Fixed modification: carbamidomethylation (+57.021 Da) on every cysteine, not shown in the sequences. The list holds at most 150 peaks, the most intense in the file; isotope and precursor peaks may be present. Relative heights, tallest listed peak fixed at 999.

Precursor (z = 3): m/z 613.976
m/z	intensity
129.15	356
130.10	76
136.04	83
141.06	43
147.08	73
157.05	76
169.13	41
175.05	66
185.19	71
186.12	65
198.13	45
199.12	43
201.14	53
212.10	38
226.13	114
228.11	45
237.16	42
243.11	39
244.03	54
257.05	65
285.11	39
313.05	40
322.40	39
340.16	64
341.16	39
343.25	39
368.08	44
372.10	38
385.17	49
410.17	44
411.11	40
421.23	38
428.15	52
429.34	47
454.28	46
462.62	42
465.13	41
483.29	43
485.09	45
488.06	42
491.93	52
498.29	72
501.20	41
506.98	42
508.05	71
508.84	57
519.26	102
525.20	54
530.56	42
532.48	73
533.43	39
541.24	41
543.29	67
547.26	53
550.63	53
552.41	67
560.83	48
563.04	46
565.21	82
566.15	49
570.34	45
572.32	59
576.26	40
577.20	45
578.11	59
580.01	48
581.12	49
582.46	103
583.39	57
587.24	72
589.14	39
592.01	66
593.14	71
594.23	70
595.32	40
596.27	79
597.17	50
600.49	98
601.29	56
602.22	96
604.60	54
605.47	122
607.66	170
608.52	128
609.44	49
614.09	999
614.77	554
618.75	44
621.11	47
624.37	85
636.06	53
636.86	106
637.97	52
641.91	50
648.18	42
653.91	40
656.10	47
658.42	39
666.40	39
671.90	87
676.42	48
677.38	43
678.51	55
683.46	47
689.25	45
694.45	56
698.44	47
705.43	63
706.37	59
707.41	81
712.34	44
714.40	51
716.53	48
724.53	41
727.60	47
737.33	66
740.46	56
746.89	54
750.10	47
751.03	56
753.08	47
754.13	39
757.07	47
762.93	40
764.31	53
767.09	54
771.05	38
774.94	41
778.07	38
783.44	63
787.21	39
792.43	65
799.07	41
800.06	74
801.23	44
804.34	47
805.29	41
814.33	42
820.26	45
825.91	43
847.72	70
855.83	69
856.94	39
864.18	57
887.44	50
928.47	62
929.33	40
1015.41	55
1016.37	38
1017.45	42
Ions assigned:
  147.08 y1 +K
  543.29 y4 +QMH
  814.33 y7 +GTI
  928.47 y9 +GG
  1015.41 y10 +S
  572.32 y12++ +GA
  671.90 y15++ +AAG
  707.41 y16++ +A
  185.19 b2 +LA
  498.29 b5 +QNA
  129.15 y1-H2O
  929.33 y9 13C
  1016.37 y10 13C
ID: LAQNAAAGGASGGGTIQMHK
ID confidence: confident
Molecular formula: C75H126N26O26S | Intensity explained: 11% | Bond coverage: 9 of 19 | Protein match: 7SK snRNA methylphosphate capping enzyme bin3 (bin3, Q7K480) | Protein positions: 183-202 | Neutral mass: 1838.906 Da | Stretches of unproven order: L1-A2, Q3-N4, A6-G8, G9-A10, G14-I16, Q17-H19

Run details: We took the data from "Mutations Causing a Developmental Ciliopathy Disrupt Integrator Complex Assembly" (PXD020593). Species listed for the study: Drosophila melanogaster and Homo sapiens. The study identifies INTS13 germline variants in families with an oral-facial-digital ciliopathy and tests how they affect Integrator complex assembly. These runs are affinity pull-downs from nuclear extracts of S2 cells expressing tagged wild-type INTS13, the two patient-derived INTS13 variants, or INTS15, compared with control pull-downs, to identify co-purifying Integrator subunits. The sample: strain: S2. Protein digestion was performed with trypsin. Run on Orbitrap Fusion. MS2 resolution: low (0.5 m/z tolerance).